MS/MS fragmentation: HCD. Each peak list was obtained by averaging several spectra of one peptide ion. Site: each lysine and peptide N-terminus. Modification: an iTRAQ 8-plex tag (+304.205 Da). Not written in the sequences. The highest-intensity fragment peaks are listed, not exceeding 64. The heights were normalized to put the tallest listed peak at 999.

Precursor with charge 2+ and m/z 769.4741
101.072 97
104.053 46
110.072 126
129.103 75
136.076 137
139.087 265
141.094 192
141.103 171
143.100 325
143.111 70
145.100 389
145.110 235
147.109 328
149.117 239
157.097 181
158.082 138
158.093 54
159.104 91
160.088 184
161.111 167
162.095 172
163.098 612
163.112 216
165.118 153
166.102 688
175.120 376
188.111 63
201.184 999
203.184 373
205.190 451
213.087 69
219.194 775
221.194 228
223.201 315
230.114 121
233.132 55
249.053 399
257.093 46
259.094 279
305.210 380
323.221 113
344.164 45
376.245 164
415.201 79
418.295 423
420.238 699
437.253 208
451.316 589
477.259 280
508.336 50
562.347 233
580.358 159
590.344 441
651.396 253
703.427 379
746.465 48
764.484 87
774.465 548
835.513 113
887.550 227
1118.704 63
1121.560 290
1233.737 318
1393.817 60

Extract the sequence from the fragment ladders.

Taking the precursor at m/z 769.4741 with its charge of 2+, we get a neutral mass of 1536.934 Da.

y ions read from the C-terminal end; the starting point is water plus a proton (19.018):
y1 451.316: +432.298 = K(+304.21)
y2 580.358: +129.042 = E
y3 651.396: +71.038 = A
y4 764.484: +113.088 = L/I
y5 835.513: +71.029 = A
y? 1118.704: +283.191 = an unread stretch
The gap from the last y ion to the whole peptide (MH+) is 419.24, which corresponds to D with the terminal +304.21

Beginning at a proton (1.007), read the b ions from the N-terminus:
b1 420.238: +419.231 = D with the terminal +304.21
b2 477.259: +57.021 = G
b3 590.344: +113.085 = L/I
b4 703.427: +113.083 = L/I
b5 774.465: +71.038 = A
b6 887.550: +113.085 = L/I
Last b ion to whole peptide (MH+, less water): 632.38 = an unread stretch

The matched peptide reads DGLLAIAEK and has a calculated mass of 1536.934 Da. The masses do not tell L from I, so that choice is not read from the ladders.

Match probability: 0.99
Peak assignments: y1 (451.316), y2 (580.358), y3 (651.396), y4 (764.484), y5 (835.513), y8 (1118.704), b1 (420.238), b2 (477.259), b3 (590.344), b4 (703.427), b5 (774.465), b6 (887.550), y4-H2O (746.465), a3 (562.347), tag ion (305.210)